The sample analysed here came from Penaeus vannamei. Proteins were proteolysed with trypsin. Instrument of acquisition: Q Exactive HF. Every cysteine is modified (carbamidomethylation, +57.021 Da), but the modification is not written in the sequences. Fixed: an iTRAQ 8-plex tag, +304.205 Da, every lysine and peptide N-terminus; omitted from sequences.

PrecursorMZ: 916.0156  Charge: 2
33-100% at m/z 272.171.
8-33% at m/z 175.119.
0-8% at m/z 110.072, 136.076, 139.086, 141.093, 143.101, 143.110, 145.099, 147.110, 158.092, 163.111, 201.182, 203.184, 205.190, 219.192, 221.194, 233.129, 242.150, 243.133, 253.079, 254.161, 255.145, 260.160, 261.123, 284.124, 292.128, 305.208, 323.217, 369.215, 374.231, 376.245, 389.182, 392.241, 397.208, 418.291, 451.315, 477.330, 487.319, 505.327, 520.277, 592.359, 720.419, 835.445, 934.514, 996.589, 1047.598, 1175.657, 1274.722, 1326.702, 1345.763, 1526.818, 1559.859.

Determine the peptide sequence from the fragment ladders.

A neutral mass of 1830.017 Da follows from the precursor at m/z 916.0156 with charge 2+.

Beginning at water plus a proton (19.018), read the y ions from the C-terminus:
y1 175.119: +156.101 = R
y2 272.171: +97.052 = P
y? 996.589: +724.418 = a stretch that the mass alone does not identify
y? 1326.702: +330.113 = a stretch that the mass alone does not identify
Step from the final y ion to the whole peptide (MH+): 504.32 = a gap (could be L/I + S, or T + V, after taking off the terminal +304.21, in either order)

b series read N-terminus first; origin at a proton (1.007):
b1 392.241: +391.234 = S with the terminal +304.21
b2 505.327: +113.086 = L/I
b3 592.359: +87.032 = S
b4 720.419: +128.060 = Q
b5 835.445: +115.026 = D
b6 934.514: +99.069 = V
b7 1047.598: +113.084 = L/I
b8 1175.657: +128.059 = Q
b9 1274.722: +99.065 = V
b10 1345.763: +71.041 = A
b12 1559.859: +214.096 = a gap (could be D + V, in either order)
Whole peptide (MH+, less water) minus the last b ion: 253.15 = a gap (could be P + R, in either order)

Reading, N- to C-terminus: SLSQDVLQVA{214.096}PR (unresolved stretches are given as masses). L = Leu or Ile.

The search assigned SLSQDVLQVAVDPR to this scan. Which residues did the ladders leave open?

214.096 Da is VD, whose residues add up to 214.095.
The whole peptide comes to 1830.015 Da, against 1830.017 measured.

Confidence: firm, 99%
Ion assignments: 158.09: y1-NH3, 175.12: y1, 242.15: LQ internal, 254.16: y2-H2O, 255.15: y2-NH3, 272.17: y2, 392.24: b1, 477.33: a2, 487.32: b2-H2O, 505.33: b2, 592.36: b3, 720.42: b4, 835.45: b5, 934.51: b6, 996.59: y9, 1047.60: b7, 1175.66: b8, 1274.72: b9, 1326.70: y12, 1345.76: b10, 1559.86: b12